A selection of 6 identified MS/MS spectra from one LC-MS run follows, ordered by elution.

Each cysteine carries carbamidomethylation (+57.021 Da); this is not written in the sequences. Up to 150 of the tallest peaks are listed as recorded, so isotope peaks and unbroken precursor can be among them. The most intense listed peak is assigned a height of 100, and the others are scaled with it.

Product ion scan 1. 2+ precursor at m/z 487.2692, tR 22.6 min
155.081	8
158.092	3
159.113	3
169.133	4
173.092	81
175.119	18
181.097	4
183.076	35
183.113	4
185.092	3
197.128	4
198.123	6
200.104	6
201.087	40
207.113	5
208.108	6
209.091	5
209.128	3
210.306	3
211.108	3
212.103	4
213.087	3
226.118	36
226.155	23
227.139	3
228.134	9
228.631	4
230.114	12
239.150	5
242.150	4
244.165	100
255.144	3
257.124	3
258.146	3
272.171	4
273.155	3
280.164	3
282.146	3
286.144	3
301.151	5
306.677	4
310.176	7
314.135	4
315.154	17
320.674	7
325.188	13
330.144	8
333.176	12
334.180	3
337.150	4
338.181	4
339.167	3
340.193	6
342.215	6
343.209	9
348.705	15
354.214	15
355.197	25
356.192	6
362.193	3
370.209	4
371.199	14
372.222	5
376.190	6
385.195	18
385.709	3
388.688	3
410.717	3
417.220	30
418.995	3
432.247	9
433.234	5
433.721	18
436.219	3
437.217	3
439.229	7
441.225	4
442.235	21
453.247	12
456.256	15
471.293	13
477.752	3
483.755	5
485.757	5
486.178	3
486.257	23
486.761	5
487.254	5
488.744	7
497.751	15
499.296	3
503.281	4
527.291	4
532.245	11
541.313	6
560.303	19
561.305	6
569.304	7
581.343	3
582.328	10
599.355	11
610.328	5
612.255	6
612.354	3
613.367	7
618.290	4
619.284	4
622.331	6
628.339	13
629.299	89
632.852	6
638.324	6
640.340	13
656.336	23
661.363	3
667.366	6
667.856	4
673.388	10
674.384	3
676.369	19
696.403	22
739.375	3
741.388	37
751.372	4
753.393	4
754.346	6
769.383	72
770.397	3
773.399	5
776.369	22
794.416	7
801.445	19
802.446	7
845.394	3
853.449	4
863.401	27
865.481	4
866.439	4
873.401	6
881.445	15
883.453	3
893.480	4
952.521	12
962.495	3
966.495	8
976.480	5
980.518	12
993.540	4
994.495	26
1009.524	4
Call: TAGAIGAVGEK
Certainty: 90%
Theoretical neutral mass: 972.5240 Da; Matched intensity: 14%; Observed mass: 972.524 Da
Peaks accounted for: 155.08: b2-H2O | 173.09: b2 | 212.10: b3-H2O | 230.11: b3 | 258.15: y2-H2O | 273.16: a4 | 301.15: b4 | 333.18: y3 | 334.18: y3 13C | 432.25: y4 | 453.25: b6-H2O | 503.28: y5 | 560.30: y6 | 561.31: y6 13C | 673.39: y7 | 801.45: y9 | 802.45: y9 13C

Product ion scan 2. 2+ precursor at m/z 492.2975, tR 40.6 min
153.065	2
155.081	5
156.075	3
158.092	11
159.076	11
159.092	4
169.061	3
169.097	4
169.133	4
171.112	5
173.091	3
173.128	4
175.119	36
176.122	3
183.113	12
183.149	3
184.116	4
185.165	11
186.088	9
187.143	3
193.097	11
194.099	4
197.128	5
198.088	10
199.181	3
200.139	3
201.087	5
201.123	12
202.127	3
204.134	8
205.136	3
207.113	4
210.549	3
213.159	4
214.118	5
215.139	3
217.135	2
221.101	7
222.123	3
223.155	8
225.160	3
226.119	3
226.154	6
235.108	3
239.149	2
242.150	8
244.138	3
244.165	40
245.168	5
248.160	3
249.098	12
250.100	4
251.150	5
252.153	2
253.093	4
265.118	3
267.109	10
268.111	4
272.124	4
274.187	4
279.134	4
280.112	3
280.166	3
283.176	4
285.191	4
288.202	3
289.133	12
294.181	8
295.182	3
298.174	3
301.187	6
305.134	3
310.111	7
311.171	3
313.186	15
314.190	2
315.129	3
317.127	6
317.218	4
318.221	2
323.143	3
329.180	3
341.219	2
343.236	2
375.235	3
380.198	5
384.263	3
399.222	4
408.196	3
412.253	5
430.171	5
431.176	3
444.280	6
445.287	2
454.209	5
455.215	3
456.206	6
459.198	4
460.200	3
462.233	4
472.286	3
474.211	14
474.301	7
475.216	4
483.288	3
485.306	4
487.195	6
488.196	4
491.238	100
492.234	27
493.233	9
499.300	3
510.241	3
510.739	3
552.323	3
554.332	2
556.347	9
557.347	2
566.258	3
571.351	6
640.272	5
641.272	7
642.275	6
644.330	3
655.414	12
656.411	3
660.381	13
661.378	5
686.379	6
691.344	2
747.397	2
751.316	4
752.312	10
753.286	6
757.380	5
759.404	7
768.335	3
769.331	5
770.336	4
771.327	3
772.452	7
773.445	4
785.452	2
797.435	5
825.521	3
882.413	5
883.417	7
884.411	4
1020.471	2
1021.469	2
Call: GTGIVAAAVPK
Certainty: 99%
Theoretical neutral mass: 982.5811 Da; Matched intensity: 14%; Observed mass: 982.580 Da
Peaks accounted for: 159.08: b2 | 198.09: b3-H2O | 226.15: y2-H2O | 244.17: y2 | 245.17: y2 13C | 301.19: a4 | 311.17: b4-H2O | 329.18: b4 | 343.24: y3 | 483.29: precursor-H2O^2+ | 485.31: y5 | 552.32: b7-H2O | 556.35: y6 | 557.35: y6 13C | 655.41: y7 | 656.41: y7 13C | 825.52: y9

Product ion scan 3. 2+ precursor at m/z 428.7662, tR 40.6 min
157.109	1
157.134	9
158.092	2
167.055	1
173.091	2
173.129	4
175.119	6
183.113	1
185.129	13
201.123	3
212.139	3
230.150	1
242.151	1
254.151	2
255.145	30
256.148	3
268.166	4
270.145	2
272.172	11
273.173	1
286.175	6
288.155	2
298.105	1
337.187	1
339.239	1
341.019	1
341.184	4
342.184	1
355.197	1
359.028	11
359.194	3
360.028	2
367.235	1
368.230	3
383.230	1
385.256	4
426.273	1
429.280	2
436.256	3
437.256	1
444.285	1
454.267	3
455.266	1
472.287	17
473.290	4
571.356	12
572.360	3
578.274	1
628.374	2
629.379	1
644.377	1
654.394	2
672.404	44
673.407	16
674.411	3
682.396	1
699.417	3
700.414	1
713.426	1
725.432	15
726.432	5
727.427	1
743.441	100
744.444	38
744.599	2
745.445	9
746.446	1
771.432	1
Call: LATVSLPR
Certainty: 99%
Theoretical neutral mass: 855.5178 Da; Matched intensity: 87%; Observed mass: 855.518 Da
Peaks accounted for: 157.11: y1-H2O | 157.13: a2 | 158.09: y1-NH3 | 173.09: int(AT) | 173.13: int(TV-CO) | 175.12: y1 | 183.11: int(TV-H2O) | 185.13: b2 | 201.12: int(TV) | 255.15: y2-NH3 | 256.15: y2-NH3 13C | 268.17: b3-H2O | 270.15: int(TVS-H2O) | 272.17: y2 | 273.17: y2 13C | 286.18: b3 | 288.16: int(TVS) | 359.19: int(ATVS) | 367.24: b4-H2O | 368.23: y3-NH3 | 385.26: y3 | 454.27: b5-H2O | 455.27: b5-H2O 13C | 472.29: y4 | 473.29: y4 13C | 571.36: y5 | 572.36: y5 13C | 654.39: y6-H2O | 672.40: y6 | 673.41: y6 13C | 674.41: y6 13C2 | 725.43: y7-H2O | 726.43: y7-H2O 13C | 743.44: y7 | 744.44: y7 13C | 745.45: y7 13C2 | 746.45: y7 13C3

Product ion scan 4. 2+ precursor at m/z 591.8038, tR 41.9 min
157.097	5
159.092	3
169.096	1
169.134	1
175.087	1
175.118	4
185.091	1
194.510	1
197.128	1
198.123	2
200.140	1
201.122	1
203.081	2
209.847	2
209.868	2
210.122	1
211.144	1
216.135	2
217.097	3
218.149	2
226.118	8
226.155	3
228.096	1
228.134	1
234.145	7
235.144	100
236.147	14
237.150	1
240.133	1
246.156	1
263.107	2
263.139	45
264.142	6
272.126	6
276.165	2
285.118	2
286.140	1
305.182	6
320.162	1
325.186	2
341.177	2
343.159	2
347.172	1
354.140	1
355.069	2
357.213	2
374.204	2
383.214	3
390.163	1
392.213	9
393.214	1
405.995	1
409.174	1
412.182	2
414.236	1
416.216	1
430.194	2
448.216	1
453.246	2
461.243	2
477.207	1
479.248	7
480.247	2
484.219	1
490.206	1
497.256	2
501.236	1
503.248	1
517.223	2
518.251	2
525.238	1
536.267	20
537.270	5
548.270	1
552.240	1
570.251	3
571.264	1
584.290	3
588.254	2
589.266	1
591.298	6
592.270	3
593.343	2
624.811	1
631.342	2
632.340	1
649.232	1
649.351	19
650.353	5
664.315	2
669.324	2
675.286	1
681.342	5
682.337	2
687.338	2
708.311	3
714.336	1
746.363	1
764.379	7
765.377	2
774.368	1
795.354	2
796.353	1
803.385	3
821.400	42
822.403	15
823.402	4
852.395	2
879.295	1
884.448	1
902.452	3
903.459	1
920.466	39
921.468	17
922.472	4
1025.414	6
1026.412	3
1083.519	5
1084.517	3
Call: VYVGDLGSSASK
Certainty: 99%
Theoretical neutral mass: 1181.5928 Da; Matched intensity: 72%; Observed mass: 1181.593 Da
Peaks accounted for: 157.10: int(VG) | 216.14: y2-H2O | 234.15: y2 | 235.14: a2 | 236.15: a2 13C | 237.15: a2 13C2 | 263.14: b2 | 264.14: b2 13C | 272.13: int(VGD) | 286.14: int(GDL) | 305.18: y3 | 320.16: int(YVG) | 343.16: int(GDLG) | 374.20: y4-H2O | 392.21: y4 | 393.21: y4 13C | 479.25: y5 | 480.25: y5 13C | 518.25: y6-H2O | 536.27: y6 | 537.27: y6 13C | 631.34: y7-H2O | 632.34: y7-H2O 13C | 649.35: y7 | 650.35: y7 13C | 746.36: y8-H2O | 764.38: y8 | 765.38: y8 13C | 803.39: y9-H2O | 821.40: y9 | 822.40: y9 13C | 823.40: y9 13C2 | 902.45: y10-H2O | 903.46: y10-H2O 13C | 920.47: y10 | 921.47: y10 13C | 922.47: y10 13C2

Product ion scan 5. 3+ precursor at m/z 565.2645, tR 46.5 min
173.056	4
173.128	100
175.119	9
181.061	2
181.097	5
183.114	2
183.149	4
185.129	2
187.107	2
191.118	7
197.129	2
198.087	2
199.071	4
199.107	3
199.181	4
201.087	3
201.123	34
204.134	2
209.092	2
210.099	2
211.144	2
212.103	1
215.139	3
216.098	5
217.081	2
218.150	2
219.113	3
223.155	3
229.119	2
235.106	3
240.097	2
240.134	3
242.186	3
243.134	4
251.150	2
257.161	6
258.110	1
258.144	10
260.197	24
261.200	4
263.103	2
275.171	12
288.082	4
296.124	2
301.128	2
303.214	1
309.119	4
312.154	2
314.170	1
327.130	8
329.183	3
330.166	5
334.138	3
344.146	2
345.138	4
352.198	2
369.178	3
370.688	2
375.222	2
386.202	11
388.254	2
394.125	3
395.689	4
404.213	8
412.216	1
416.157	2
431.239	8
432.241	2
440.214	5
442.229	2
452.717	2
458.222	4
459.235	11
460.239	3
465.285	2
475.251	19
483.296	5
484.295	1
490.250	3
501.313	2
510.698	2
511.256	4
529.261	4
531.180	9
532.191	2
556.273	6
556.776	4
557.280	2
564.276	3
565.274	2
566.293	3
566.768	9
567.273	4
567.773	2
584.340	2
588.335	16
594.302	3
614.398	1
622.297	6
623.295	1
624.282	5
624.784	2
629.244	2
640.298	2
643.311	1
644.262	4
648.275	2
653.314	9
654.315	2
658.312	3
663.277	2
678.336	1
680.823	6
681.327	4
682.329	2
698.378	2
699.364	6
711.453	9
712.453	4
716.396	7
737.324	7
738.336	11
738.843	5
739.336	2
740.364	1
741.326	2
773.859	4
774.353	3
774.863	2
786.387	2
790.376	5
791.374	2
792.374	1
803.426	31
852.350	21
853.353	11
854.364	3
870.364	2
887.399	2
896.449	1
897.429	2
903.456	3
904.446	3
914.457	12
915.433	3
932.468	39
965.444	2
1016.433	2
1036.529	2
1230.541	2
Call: FADIDVENSEENRR
Certainty: 90%
Theoretical neutral mass: 1692.7703 Da; Matched intensity: 9%; Observed mass: 1692.772 Da
Peaks accounted for: 175.12: y1 | 191.12: a2 | 219.11: b2 | 334.14: b3 | 395.69: y6^2+ | 452.72: y7^2+ | 624.28: y10^2+ | 624.78: y10^2+ 13C | 643.31: b6-H2O | 680.82: y11^2+ | 681.33: y11^2+ 13C | 738.34: y12^2+ | 738.84: y12^2+ 13C | 773.86: y13^2+ | 887.40: y7-NH3 | 1016.43: y8-NH3 | 1230.54: y10-NH3

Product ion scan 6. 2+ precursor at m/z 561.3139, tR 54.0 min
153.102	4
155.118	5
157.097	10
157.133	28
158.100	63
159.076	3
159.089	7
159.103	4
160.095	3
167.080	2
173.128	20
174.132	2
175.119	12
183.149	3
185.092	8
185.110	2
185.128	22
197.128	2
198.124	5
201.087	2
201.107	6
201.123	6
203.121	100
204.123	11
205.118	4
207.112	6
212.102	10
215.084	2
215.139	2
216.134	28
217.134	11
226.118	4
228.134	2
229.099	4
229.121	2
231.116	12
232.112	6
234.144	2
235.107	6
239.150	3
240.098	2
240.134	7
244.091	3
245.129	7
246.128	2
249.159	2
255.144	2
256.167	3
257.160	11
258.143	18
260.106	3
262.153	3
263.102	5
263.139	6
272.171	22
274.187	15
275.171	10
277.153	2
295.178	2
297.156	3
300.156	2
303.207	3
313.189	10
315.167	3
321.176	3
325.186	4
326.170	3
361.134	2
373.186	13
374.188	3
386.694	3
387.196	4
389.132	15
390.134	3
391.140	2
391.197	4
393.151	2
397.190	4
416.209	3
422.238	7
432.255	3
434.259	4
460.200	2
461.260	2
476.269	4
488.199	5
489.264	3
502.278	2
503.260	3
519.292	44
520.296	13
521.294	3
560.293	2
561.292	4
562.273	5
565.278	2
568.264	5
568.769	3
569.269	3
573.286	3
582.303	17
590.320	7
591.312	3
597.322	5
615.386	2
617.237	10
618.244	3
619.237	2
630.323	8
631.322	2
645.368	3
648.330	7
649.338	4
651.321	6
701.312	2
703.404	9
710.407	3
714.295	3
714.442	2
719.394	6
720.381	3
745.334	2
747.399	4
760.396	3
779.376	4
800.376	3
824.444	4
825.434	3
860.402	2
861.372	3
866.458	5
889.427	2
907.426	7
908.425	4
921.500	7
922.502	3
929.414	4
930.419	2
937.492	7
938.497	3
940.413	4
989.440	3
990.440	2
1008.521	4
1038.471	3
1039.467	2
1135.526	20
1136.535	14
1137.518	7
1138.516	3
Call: LAAYINSIEK
Certainty: 90%
Theoretical neutral mass: 1120.6128 Da; Matched intensity: 11%; Observed mass: 1120.613 Da
Peaks accounted for: 157.13: a2 | 185.13: b2 | 256.17: b3 | 258.14: y2-H2O | 476.27: y4 | 573.29: y5-NH3 | 590.32: y5 | 703.40: y6 | 866.46: y7 | 937.49: y8 | 938.50: y8 13C | 1008.52: y9

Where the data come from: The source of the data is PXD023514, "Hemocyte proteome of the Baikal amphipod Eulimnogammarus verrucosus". Recorded for this sample: organism: Eulimnogammarus verrucosus; material: hemocytes. Proteins were proteolysed with trypsin. Instrument for these spectra: Q Exactive.